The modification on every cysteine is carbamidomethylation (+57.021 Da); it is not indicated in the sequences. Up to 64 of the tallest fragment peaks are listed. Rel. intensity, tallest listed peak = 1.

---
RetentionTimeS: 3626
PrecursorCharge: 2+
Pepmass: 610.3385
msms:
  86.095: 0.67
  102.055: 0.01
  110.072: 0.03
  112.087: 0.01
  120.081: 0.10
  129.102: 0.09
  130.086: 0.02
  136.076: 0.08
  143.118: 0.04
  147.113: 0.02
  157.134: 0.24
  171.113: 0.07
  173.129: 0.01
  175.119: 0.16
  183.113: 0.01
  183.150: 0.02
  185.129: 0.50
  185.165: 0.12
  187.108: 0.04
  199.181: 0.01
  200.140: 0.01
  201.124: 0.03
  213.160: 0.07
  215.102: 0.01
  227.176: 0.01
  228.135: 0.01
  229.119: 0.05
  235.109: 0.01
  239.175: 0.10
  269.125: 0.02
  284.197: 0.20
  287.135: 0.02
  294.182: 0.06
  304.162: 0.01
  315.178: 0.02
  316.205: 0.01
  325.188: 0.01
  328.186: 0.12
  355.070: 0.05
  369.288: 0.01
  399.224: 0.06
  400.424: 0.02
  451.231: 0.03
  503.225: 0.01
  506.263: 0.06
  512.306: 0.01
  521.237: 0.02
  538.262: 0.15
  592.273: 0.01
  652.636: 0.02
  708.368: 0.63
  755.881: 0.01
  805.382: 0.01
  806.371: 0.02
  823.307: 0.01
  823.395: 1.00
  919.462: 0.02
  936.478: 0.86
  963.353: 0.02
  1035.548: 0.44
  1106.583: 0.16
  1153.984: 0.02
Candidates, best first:
* LAVLDVASFER | 99%
Formula: C55H90N14O17 | Precursor neutral mass: 1218.662 Da | Order taken from the database: V6-A7
Assigned peaks:
* 86.095 = imm(L/I)
* 102.055 = imm(E)
* 112.087 = imm(R-NH3)
* 120.081 = imm(F)
* 143.118 = internal AV-CO
* 157.134 = a2
* 171.113 = internal AV
* 175.119 = y1
* 185.129 = b2
* 185.165 = internal VL-CO
* 187.108 = internal DV-CO
* 201.124 = internal LD-CO
* 213.160 = internal VL
* 215.102 = internal DV
* 229.119 = internal LD
* 235.109 = internal SF
* 284.197 = b3
* 287.135 = y2-NH3
* 304.162 = y2
* 328.186 = internal VLD
* 399.224 = internal AVLD
* 451.231 = y3
* 512.306 = b5
* 521.237 = y4-NH3
* 538.262 = y4
* 592.273 = y5-NH3
* 708.368 = y6
* 805.382 = y7-H2O
* 806.371 = y7-NH3
* 823.395 = y7
* 936.478 = y8
* 1035.548 = y9
* 1106.583 = y10

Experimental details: The sample is from Schistosoma mansoni. The sample: material: esophageal fragment; time: adult, 45 days after mouse infection. Proteolytic enzyme: trypsin.